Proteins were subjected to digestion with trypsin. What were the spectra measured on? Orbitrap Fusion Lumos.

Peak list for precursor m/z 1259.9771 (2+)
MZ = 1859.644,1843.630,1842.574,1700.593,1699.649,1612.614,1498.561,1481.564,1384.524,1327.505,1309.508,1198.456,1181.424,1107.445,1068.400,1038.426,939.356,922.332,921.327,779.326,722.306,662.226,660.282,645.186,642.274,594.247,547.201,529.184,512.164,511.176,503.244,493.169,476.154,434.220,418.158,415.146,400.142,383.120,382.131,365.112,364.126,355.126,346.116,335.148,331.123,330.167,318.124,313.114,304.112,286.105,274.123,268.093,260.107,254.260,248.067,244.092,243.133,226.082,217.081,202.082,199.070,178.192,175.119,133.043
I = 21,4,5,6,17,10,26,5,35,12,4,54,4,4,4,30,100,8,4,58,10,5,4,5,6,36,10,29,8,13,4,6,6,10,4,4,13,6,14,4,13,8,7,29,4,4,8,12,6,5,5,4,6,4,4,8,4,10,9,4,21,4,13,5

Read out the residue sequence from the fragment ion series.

The precursor is at m/z 1259.9771, its charge is 2+, and its neutral mass is 2517.940 Da.

The y ions, taken from the C-terminus, build up from water plus a proton (19.018):
y1 175.119: +156.101 = R
y2 335.148: +160.029 = C(+57.02)
y3 434.220: +99.072 = V
y4 594.247: +160.027 = C(+57.02)
y5 722.306: +128.059 = Q
y6 779.326: +57.020 = G
y7 939.356: +160.030 = C(+57.02)
y8 1038.426: +99.070 = V
y9 1198.456: +160.030 = C(+57.02)
y10 1327.505: +129.049 = E
y11 1384.524: +57.019 = G
y12 1498.561: +114.037 = N
y13 1612.614: +114.053 = N
y14 1699.649: +87.035 = S
What remains between the final y ion and the whole peptide (MH+)? 819.30 = an unread stretch

b series from the N-terminal end, starting value H+ (1.007):
b2 244.092: +243.085 = maybe D + Q, or E + N, or G + W; order not shown
b3 331.123: +87.031 = S
b4 418.158: +87.035 = S
b5 547.201: +129.043 = E
b6 660.282: +113.081 = L/I

Across the two ladders, b 660.282 to the complement of y 1699.649: 160.02 = C(+57.02)

What the steps support is (243.085 Da)SSELC(+57.02)SNNGEC(+57.02)VC(+57.02)GQC(+57.02)VC(+57.02)R; they leave the rest open. I and L are not distinguished.

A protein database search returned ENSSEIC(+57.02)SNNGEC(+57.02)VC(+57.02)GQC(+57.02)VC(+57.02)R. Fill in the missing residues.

The gap of 243.085 is EN, calculated 243.086.
Whole peptide: calculated 2517.940 Da, measured 2517.940.

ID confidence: 99%
Identified fragments: 133.043: Imm-C(cam); 175.119: y1; 199.070: internal-SE-18; 202.082: internal-NS; 217.081: internal-SE; 226.082: b2-18; 243.133: internal-EI; 244.092: b2; 248.067: internal-C(+57.02)S; 260.107: internal-C(+57.02)V; 274.123: internal-IC(+57.02); 286.105: internal-SSE-18; 304.112: internal-SSE; 313.114: b3-18; 318.124: y2-17; 330.167: internal-SEI; 331.123: b3; 335.148: y2; 346.116: internal-C(+57.02)GQ; 400.142: b4-18; 418.158: b4; 434.220: y3; 476.154: internal-C(+57.02)SNN; 529.184: b5-18; 547.201: b5; 594.247: y4; 642.274: b6-18; 660.282: b6; 722.306: y5; 779.326: y6; 921.327: y15-18^2; 922.332: y7-17; 939.356: y7; 1038.426: y8; 1181.424: y9-17; 1198.456: y9; 1309.508: y10-18; 1327.505: y10; 1384.524: y11; 1498.561: y12; 1612.614: y13; 1699.649: y14; 1859.644: y15